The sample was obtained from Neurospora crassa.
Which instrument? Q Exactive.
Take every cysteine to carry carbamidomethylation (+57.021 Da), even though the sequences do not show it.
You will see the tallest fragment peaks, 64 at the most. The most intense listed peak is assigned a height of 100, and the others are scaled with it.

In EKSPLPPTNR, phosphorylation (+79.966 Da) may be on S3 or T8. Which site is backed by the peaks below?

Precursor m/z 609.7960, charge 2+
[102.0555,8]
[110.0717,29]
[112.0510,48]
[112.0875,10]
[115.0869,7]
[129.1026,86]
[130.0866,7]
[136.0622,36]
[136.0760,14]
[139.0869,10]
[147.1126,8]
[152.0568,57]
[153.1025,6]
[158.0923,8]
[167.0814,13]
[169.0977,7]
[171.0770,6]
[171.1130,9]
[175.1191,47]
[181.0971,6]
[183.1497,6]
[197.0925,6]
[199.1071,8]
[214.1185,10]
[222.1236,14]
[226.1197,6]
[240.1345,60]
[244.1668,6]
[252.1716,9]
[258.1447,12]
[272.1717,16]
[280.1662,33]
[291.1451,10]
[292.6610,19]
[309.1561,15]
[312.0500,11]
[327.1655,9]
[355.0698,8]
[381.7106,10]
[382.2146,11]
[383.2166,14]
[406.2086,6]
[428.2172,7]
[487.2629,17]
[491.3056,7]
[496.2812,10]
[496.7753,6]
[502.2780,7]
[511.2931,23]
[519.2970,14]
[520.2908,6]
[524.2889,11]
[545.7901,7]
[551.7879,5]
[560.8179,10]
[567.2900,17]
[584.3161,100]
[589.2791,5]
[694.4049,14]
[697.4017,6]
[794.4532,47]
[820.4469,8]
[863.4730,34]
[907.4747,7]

EKS(+79.97)PLPPTNR, modified at S3. ion(s): y5 2+ at 292.6610, y5 at 584.3161 and y7 at 794.4532 | fits: S3 | does not fit: T8.

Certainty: high, 99%
Peaks accounted for: y5 (584.3161), b2-H2O (240.1345), y7 (794.4532), y1 (175.1191), y8-H3PO4 (863.4730), y5 2+ (292.6610), y5-NH3 (567.2900), y4 (487.2629), b2 (258.1447), Imm-R-NH3 (112.0875), b3-H3PO4 (327.1655), a1 (102.0555), y1-NH3 (158.0923), y6 (697.4017)